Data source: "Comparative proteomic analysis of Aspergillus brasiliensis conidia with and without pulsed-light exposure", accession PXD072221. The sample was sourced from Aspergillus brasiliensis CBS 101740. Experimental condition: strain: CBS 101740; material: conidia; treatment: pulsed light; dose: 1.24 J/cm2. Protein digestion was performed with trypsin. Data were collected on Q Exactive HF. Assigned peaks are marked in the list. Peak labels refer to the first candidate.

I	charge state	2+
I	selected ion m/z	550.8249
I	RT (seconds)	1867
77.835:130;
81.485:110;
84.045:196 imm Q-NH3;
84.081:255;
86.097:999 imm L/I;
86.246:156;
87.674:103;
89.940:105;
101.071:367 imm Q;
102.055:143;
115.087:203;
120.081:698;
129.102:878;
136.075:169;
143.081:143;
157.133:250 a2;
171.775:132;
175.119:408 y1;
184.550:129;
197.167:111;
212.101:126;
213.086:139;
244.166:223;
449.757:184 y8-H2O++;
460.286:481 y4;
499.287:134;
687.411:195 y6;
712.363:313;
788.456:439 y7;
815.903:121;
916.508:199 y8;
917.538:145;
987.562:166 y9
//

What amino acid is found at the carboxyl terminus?
Arginine (R)

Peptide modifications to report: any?
No, there is none to report.

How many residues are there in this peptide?
10 residues.

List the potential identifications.
IAQTNITLAR - 99%